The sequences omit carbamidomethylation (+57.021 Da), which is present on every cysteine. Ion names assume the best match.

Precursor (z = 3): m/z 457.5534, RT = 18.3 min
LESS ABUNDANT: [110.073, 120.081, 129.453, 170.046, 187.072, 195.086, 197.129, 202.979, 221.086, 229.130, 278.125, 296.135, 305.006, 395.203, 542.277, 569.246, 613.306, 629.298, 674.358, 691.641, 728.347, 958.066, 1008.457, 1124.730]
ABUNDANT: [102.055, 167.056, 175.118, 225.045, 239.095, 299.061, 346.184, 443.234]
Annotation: 443.234 [y4] | 102.055 [E immonium] | 175.118 [y1] | 346.184 [y3] | 187.072 [internal-EG] | 542.277 [b5] | 629.298 [y6] | 195.086 [b2] | 120.081 [F immonium] | 613.306 [b6] | 395.203 [b4] | 110.073 [H immonium] | 296.135 [b3] | 278.125 [b3-H2O]
Match: GHTVFAEGEPGNR
Conf.: 99%
Mods: none
Chemical formula: C58H87N19O20
Monoisotopic mass: 1369.6375 Da
Precursor error: +0.7 ppm
Bond coverage: 9 of 12
Source protein: CRP-like cAMP-activated global transcriptional regulator (crp, A0A5R1Z7H5)
Taxon: Mycobacterium tuberculosis
Observed mass: 1369.638 Da
Order not shown by the fragments: G1-H2, G8-E9, G11-N12

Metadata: The sample was prepared from Mycobacterium tuberculosis. Conditions of this sample: material: cells; medium: Middlebrook 7H9 with OADC; extract: whole-cell lysate, in-gel trypsin digest. Digestion: trypsin. Data were collected on Q Exactive.